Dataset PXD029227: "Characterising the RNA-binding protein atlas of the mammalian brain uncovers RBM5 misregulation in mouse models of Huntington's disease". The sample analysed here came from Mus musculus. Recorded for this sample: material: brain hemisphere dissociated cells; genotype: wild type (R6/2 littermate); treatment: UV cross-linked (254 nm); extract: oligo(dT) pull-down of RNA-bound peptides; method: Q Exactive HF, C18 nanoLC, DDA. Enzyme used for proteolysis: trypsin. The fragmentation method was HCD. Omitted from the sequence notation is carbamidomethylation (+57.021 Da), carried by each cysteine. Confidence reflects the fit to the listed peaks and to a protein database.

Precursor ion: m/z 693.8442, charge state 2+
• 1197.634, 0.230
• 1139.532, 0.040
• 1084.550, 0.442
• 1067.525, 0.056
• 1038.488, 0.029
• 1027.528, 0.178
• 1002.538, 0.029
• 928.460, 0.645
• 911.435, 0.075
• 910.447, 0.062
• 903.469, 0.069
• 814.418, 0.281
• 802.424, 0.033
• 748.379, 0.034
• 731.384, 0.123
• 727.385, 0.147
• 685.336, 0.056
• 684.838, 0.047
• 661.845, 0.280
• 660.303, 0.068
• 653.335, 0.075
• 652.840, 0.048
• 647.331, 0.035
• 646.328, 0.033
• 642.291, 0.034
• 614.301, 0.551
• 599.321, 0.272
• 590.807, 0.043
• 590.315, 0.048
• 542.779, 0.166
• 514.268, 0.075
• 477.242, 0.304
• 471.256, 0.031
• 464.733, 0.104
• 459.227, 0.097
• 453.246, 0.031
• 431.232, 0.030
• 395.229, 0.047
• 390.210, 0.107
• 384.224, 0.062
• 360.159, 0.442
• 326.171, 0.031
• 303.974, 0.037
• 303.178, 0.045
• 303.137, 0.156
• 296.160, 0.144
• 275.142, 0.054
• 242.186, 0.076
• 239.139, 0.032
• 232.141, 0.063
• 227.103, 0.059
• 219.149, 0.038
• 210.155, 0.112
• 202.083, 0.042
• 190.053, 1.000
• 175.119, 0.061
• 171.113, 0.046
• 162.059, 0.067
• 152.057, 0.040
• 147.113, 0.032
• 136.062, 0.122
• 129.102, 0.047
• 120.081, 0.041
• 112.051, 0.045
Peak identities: a1 162.059; internal IG 171.113; y1 175.119; b1 190.053; internal NS 202.083; y2 232.141; b2-CH4SO 239.139; a2 275.142; b3-CH4SO 296.160; b2 303.137; y3 303.178; b3 360.159; internal IGVN 384.224; y4 390.210; b4-CH4SO 395.229; a4 431.232; b4 459.227; y9++ 464.733; y5 477.242; y10++ 514.268; y11++ 542.779; y12-H2O++ 590.315; y12-NH3++ 590.807; y12++ 599.321; y6 614.301; b6-H2O 642.291; b6 660.303; prec-CH4SO++ 661.845; prec-H2O++ 684.838; prec-NH3++ 685.336; y7 727.385; y8 814.418; b8 910.447; y9-NH3 911.435; y9 928.460; y10 1027.528; y11-NH3 1067.525; y11 1084.550; y12 1197.634
Top hit: [Acetyl]-M[Oxidation]IGVNSIHSSAGR
Conf.: 99%
Modifications: acetylation on the N-terminus and oxidation on M1
Elemental formula: C56H95N19O20S
Theoretical neutral mass: 1385.6721 Da
Precursor error: +1.2 ppm
Backbone bonds with an ion: 12 of 12
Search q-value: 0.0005
Organism: Mus musculus
Measured neutral mass: 1385.674 Da
Residues whose order the peaks leave open: none